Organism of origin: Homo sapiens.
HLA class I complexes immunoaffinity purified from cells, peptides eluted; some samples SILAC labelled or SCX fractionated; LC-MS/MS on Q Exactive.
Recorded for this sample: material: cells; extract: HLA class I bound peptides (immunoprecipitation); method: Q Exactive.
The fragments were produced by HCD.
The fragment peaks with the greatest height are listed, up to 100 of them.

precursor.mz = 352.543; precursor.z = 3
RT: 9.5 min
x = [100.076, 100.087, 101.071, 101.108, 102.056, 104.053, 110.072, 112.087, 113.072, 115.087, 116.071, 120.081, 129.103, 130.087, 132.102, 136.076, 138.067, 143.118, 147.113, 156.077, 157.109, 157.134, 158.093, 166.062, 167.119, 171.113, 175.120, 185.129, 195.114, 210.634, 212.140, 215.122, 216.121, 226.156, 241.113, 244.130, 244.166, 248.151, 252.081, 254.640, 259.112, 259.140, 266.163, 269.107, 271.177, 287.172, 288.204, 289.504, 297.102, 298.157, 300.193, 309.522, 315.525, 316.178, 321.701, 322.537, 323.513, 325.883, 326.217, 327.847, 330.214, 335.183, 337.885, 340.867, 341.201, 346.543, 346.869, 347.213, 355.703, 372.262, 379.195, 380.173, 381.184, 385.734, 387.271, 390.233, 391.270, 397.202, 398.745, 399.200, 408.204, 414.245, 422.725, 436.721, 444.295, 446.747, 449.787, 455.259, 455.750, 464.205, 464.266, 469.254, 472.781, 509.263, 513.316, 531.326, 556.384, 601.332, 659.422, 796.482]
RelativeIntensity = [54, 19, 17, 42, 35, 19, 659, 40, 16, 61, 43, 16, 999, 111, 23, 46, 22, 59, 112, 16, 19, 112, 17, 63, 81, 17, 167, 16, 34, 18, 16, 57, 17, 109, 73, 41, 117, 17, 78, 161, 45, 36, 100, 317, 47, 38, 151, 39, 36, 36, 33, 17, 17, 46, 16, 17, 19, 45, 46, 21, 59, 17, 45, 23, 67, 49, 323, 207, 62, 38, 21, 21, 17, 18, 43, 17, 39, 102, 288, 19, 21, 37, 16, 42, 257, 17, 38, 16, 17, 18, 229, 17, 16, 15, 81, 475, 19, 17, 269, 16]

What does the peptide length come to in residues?
Residue count: 9.

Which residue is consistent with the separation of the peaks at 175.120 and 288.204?
They sit 113.084 apart, and that matches leucine or isoleucine (L/I) (residue mass 113.084).

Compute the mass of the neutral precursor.
Neutral mass: 1054.607 Da; formula: (m/z − 1.00728) × 3.

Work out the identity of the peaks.
175.120  y1 +R
288.204  y2 +L
387.271  y3 +V
444.295  y4 +G
531.326  y5 +S
659.422  y6 +K
330.214  y6++
796.482  y7 +H
398.745  y7++
266.163  y7+++
464.266  y8++ +M
397.202  b3 +KMH
335.183  b6++ +KSG
157.109  y1-H2O
158.093  y1-NH3
271.177  y2-NH3
513.316  y5-H2O
321.701  y6-NH3++
390.233  y7-NH3++
455.259  y8-H2O++
455.750  y8-NH3++
379.195  b3-H2O
380.173  b3-NH3
254.640  b4-NH3++
298.157  b5-NH3++
101.108  a1
346.543  parent-H2O+++
346.869  parent-NH3+++
241.113  int. MH-CO
244.130  int. SGV
269.107  int. MH
104.053  M immonium
110.072  H immonium
112.087  R-NH3 immonium

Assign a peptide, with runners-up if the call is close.
KMHKSGVLR 0.99